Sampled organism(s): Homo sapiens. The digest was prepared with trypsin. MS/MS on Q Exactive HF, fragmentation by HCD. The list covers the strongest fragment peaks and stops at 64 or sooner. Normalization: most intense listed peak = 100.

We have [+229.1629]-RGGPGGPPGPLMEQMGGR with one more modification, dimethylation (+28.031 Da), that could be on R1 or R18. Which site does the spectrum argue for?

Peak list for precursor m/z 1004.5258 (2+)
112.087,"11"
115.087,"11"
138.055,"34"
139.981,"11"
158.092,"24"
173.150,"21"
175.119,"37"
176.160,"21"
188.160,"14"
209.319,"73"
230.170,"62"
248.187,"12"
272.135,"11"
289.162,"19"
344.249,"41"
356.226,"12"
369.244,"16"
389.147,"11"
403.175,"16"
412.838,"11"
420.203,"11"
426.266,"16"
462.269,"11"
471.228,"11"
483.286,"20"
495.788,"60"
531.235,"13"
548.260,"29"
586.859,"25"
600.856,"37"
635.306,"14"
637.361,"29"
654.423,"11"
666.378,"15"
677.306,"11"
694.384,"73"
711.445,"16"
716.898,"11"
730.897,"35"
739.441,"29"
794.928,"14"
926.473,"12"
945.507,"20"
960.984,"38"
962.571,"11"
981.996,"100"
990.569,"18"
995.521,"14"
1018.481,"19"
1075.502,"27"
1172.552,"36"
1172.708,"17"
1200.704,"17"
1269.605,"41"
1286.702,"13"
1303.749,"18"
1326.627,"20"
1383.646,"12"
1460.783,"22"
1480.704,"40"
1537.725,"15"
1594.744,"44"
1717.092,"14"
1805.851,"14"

The fragment evidence, b9²⁺ at 495.788, y12 at 1269.605 and y17 at 1594.744, agrees with R1 but not with R18. Site = R1; peptide = [+229.1629]-R[+28.0313]GGPGGPPGPLMEQMGGR.

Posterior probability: 90%
Marked peaks:
y1 175.119
y3 289.162
y4 420.203
y5 548.260
y6 677.306
y9 1018.481
y10 1075.502
y11 1172.552
y12 1269.605
y12²⁺ 635.306
y13 1326.627
y14 1383.646
y15 1480.704
y16 1537.725
y17 1594.744
b6 739.441
b9 990.569
b9²⁺ 495.788
b11 1200.704
b11²⁺ 600.856
b12²⁺ 666.378
b13 1460.783
b13²⁺ 730.897
b14²⁺ 794.928
y1-NH3 158.092
y3-NH3 272.135
y4-NH3 403.175
y5-NH3 531.235
a6 711.445
a9 962.571
a11 1172.708
p-H2O²⁺ 995.521
int MEQ 389.147
int PPGPL 462.269
int PLME 471.228
R-NH3 immonium 112.087
cleaved tag 230.170